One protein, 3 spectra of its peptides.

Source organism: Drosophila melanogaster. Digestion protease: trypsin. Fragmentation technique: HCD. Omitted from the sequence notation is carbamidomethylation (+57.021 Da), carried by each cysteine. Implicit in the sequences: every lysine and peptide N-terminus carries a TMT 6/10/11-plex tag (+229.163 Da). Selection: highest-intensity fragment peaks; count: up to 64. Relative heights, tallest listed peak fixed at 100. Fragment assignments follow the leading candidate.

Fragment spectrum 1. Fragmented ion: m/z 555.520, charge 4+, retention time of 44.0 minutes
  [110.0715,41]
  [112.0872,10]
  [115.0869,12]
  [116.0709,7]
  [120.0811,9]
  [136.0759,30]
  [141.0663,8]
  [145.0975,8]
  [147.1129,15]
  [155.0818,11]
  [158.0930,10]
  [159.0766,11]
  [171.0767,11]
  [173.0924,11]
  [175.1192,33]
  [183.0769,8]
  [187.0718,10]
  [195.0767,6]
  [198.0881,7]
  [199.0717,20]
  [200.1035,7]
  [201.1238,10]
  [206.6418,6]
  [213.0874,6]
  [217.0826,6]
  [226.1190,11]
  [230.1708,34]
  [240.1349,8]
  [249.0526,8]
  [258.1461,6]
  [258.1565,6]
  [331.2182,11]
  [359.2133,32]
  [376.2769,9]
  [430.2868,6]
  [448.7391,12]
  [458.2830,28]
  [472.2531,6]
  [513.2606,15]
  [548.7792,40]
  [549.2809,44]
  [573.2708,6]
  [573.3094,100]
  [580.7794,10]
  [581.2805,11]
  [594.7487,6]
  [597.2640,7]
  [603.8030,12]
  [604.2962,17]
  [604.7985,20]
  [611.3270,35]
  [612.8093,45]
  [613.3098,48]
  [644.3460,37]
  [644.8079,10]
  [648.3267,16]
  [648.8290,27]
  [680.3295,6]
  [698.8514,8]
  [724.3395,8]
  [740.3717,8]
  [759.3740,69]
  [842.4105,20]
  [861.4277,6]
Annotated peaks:
mz,ion
175.12,y1
580.78,y9^2+
644.81,y10^2+
680.33,y11^2+
359.21,b1
458.28,b2
573.31,b3
644.35,b4
759.37,b5
158.09,y1-NH3
258.16,y2-CH4SO
611.33,y5-CH4SO
740.37,y6-CH4SO
548.78,y9-CH4SO^2+
612.81,y10-CH4SO^2+
648.33,y11-CH4SO^2+
842.41,b6-H2O
331.22,a1
430.29,a2
112.09,Imm-R-NH3
230.17,whole tag
549.28,y9-CH4SO^2+ isotope
581.28,y9^2+ isotope
613.31,y10-CH4SO^2+ isotope
Candidate: EVDADTAQAEREPQQM(+15.99)R [firm]

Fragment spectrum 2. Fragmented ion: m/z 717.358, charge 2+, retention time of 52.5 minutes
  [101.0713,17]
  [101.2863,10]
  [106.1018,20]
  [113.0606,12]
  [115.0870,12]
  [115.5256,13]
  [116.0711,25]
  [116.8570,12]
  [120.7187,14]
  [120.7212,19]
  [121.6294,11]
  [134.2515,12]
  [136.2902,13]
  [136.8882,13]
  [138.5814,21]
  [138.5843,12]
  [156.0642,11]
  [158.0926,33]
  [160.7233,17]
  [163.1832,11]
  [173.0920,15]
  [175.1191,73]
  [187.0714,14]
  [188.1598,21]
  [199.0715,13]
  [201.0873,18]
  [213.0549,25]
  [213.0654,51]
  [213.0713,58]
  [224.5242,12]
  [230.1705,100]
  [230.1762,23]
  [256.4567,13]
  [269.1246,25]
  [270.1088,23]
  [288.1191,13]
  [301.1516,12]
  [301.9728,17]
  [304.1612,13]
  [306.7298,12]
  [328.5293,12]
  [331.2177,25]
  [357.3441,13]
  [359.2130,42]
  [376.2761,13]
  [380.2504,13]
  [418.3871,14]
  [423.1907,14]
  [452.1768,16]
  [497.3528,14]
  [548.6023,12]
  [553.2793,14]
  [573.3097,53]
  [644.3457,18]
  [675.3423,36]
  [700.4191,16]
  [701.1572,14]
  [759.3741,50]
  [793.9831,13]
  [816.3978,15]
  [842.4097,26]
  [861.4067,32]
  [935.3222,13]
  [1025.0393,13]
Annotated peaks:
mz,ion
175.12,y1
304.16,y2
675.34,y6
861.41,y8
359.21,b1
573.31,b3
644.35,b4
759.37,b5
158.09,y1-NH3
842.41,b6-H2O
331.22,a1
270.11,int. ADT-H2O
288.12,int. ADT
301.15,int. TAQ
101.07,Imm-Q
230.17,whole tag
Candidate: EVDADTAQAER [firm]

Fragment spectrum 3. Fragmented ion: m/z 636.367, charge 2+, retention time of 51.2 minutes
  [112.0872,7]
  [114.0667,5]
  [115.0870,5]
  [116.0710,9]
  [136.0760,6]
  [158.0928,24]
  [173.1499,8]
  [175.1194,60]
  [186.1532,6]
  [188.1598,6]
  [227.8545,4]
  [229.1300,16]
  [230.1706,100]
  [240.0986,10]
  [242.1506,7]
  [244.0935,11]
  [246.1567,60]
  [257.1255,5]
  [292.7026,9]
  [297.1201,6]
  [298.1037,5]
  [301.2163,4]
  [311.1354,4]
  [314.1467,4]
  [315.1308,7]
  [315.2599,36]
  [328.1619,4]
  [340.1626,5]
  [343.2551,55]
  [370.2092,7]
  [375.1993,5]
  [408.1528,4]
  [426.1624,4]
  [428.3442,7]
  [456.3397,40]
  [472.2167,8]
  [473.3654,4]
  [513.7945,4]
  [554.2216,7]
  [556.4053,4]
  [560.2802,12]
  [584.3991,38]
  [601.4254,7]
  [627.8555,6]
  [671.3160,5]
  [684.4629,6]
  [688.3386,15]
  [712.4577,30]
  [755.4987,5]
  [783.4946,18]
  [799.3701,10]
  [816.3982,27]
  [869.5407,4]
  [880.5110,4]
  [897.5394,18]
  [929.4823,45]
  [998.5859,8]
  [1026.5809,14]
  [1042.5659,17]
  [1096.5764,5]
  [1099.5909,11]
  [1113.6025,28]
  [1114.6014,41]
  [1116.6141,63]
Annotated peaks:
mz,ion
175.12,y1
246.16,y2
375.20,y3
560.28,y5
688.34,y6
816.40,y7
929.48,y8
343.26,b1
456.34,b2
584.40,b3
712.46,b4
783.49,b5
897.54,b6
1026.58,b7
158.09,y1-NH3
229.13,y2-NH3
472.22,y4-NH3
671.32,y6-NH3
799.37,y7-NH3
880.51,b6-NH3
315.26,a1
428.34,a2
556.41,a3
684.46,a4
755.50,a5
869.54,a6
998.59,a7
627.86,precursor-NH3^2+
242.15,int. IQ
244.09,int. NE
257.13,int. QQ
297.12,int. ANE-H2O
314.15,int. QAN
315.13,int. ANE
328.16,int. QQA
370.21,int. IQQ
112.09,Imm-R-NH3
230.17,whole tag
Candidate: LIQQANEAR [firm]

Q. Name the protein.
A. Glucosidase 2 subunit beta (GCS2beta, Q9VJD1).

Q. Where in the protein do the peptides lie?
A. EVDADTAQAER (214-224), EVDADTAQAEREPQQMR (214-230), LIQQANEAR (387-395).

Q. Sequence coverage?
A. Out of 548 residues, 26; that is 5%.